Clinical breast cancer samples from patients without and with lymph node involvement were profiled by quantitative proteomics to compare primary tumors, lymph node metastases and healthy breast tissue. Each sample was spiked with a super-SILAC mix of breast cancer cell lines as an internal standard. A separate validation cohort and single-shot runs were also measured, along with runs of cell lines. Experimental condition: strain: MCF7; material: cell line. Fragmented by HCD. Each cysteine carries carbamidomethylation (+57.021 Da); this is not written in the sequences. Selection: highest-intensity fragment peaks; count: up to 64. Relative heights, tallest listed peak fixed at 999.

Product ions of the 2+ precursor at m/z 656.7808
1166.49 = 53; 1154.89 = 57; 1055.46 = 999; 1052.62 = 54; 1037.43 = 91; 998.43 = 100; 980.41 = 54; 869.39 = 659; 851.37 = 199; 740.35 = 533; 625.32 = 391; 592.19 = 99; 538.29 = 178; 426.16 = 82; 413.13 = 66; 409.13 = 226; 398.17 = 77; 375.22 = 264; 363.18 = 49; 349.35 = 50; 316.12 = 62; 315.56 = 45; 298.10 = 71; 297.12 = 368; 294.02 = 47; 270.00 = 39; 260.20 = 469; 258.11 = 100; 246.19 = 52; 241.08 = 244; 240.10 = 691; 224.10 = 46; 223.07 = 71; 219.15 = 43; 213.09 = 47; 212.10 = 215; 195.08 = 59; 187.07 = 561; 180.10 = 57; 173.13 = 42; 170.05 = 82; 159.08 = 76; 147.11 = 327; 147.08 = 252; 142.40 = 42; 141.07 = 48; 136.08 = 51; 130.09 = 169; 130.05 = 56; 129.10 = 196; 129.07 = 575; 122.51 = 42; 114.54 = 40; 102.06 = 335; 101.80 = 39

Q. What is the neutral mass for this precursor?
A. With 1.00728 as the proton mass, (m/z − 1.00728) × 2 = 1311.547 Da.

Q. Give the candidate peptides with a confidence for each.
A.
- EQGEEDSYDLK 99%

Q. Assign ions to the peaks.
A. 102.06 a1; 129.10 y1-H2O; 130.09 y1-NH3; 136.08 imm(Y); 147.11 y1; 159.08 int. GE-CO; 187.07 int. GE; 240.10 b2-H2O; 241.08 b2-NH3; 258.11 b2; 260.20 y2; 297.12 b3-H2O; 298.10 b3-NH3; 316.12 int. GEE; 375.22 y3; 426.16 b4-H2O; 538.29 y4; 625.32 y5; 740.35 y6; 851.37 y7-H2O; 869.39 y7; 998.43 y8; 1055.46 y9; 1166.49 y10-NH3

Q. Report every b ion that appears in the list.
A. b2.